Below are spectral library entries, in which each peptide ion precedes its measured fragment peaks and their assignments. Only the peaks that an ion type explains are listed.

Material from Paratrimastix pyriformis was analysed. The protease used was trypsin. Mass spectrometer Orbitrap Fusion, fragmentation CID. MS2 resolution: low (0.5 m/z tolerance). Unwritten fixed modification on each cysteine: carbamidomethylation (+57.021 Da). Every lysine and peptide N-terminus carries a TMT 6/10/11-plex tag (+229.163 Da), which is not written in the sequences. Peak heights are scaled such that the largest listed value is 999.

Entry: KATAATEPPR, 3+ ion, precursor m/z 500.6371
    (175.2,59) (y1)
    (294.3,23) (b1 2+)
    (329.8,30) (b2 2+)
    (351.2,31) (y3-H2O)
    (352.1,49) (y3-NH3)
    (369.2,449) (y3)
    (370.2,83) (y3 13C)
    (380.4,64) (b3 2+)
    (415.9,70) (b4 2+)
    (451.2,114) (b5 2+)
    (495.0,164) (precursor-H2O 3+)
    (557.6,138) (b7-H2O 2+)
    (566.4,999) (b7 2+)
    (599.5,26) (y5)
    (741.4,31) (y7)
Certainty: 0.99

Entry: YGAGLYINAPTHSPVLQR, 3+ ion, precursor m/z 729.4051
    (517.9,512) (y9 2+)
    (553.4,217) (y10 2+)
    (576.9,485) (b9 2+)
    (612.3,576) (y5)
    (666.8,134) (y12 2+ or b11-H2O 2+)
    (691.3,540) (b5)
    (692.4,217) (b5 13C)
    (699.3,937) (y6)
    (700.3,164) (y6 13C)
    (744.3,95) (b12 2+)
    (748.7,131) (y13 2+)
    (787.8,341) (b13 2+)
    (836.4,171) (y7 or b14 2+)
    (854.4,823) (b6)
    (855.5,146) (b6 13C)
    (886.0,112) (b15 2+)
    (937.5,113) (y8)
    (967.6,269) (b7)
    (1006.6,163) (b17 2+)
    (1034.6,999) (y9)
    (1035.7,211) (y9 13C)
    (1081.7,316) (b8)
    (1105.6,119) (y10)
    (1152.6,533) (b9)
    (1153.7,145) (b9 13C)
    (1219.7,131) (y11)
Certainty: 0.99

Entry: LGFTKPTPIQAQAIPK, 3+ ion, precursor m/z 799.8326
    (343.3,31) (b1)
    (376.4,106) (y1)
    (473.3,999) (y2)
    (474.3,254) (y2 13C)
    (503.4,194) (b5 2+)
    (547.4,38) (b3)
    (586.3,136) (y3)
    (587.3,42) (y3 13C)
    (598.0,29) (y9 2+)
    (602.6,286) (b7 2+)
    (657.4,174) (y4)
    (658.6,51) (y4 13C)
    (697.1,25) (y11 2+)
    (707.7,373) (b9 2+)
    (771.8,589) (b10 2+)
    (785.3,232) (y5)
    (807.2,137) (b11 2+)
    (856.6,143) (y6)
    (871.4,591) (b12 2+)
    (907.0,970) (b13 2+)
    (963.5,956) (b14 2+)
    (984.6,78) (y7)
    (985.6,34) (y7 13C)
    (1005.6,57) (b5)
    (1006.7,46) (b5 13C)
    (1028.5,123) (y15 2+)
    (1194.8,54) (y9)
    (1195.8,40) (y9 13C)
    (1203.8,63) (b7)
    (1204.7,48) (b7 13C)
    (1392.9,35) (y11)
    (1414.0,30) (b9)
Certainty: 0.99

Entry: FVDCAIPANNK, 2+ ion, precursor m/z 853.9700
    (349.3,43) (a1)
    (376.3,54) (y1)
    (377.2,145) (b1)
    (378.1,33) (b1 13C)
    (448.2,46) (a2)
    (476.4,171) (b2)
    (477.3,58) (b2 13C)
    (490.3,40) (y2)
    (573.2,75) (b3-H2O)
    (591.3,999) (b3)
    (592.3,404) (b3 13C)
    (604.2,55) (y3)
    (751.3,71) (b4)
    (772.4,746) (y5)
    (773.5,479) (y5 13C)
    (794.5,46) (a5)
    (822.3,151) (b5)
    (885.4,34) (y6)
    (935.4,325) (b6)
    (1116.7,488) (y8)
    (1231.7,124) (y9)
    (1331.8,117) (b10)
    (1332.9,42) (b10 13C)
Certainty: 0.99

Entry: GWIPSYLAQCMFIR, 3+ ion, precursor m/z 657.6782
    (288.3,248) (y2)
    (427.8,122) (y6 2+)
    (435.2,325) (y3)
    (463.2,164) (y7 2+)
    (473.4,69) (b2)
    (524.0,605) (b7 2+)
    (550.3,120) (b8-H2O 2+)
    (559.5,999) (b8 2+)
    (566.2,319) (y4)
    (586.3,586) (b3)
    (587.2,161) (b3 13C)
    (601.2,91) (y9 2+)
    (623.4,84) (b9 2+)
    (693.2,118) (y11 2+)
    (726.3,363) (y5)
    (727.4,209) (y5 13C)
    (752.3,90) (b5-H2O)
    (768.9,369) (b11 2+)
    (854.4,623) (y6)
    (855.5,250) (y6 13C)
    (899.2,529) (b13 2+)
    (925.3,278) (y7)
    (926.4,180) (y7 13C)
    (933.4,194) (b6)
    (934.2,141) (b6 13C)
    (1046.7,88) (b7)
    (1047.8,71) (b7 13C)
    (1099.5,68) (b8-H2O)
Certainty: 0.99

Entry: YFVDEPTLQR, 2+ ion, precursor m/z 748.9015
    (286.2,27) (y2-NH3)
    (365.3,82) (a1)
    (393.3,221) (b1)
    (394.2,13) (b1 13C)
    (512.3,63) (a2)
    (517.4,31) (y4)
    (540.3,233) (b2)
    (541.3,20) (b2 13C)
    (596.3,32) (y5-H2O)
    (597.2,48) (y5-NH3)
    (611.4,46) (a3)
    (614.3,999) (y5)
    (615.5,60) (y5 13C)
    (639.3,211) (b3)
    (740.0,147) (precursor-H2O 2+)
    (743.3,196) (y6)
    (744.5,11) (y6 13C)
    (754.3,457) (b4)
    (755.5,26) (b4 13C)
    (855.4,53) (a5)
    (858.5,145) (y7)
    (883.5,541) (b5)
    (957.5,112) (y8)
    (1063.7,41) (b7-H2O)
    (1081.6,65) (b7)
    (1104.6,258) (y9)
    (1105.4,35) (y9 13C)
    (1194.8,59) (b8)
    (1322.8,70) (b9)
    (1323.9,12) (b9 13C)
Certainty: 0.99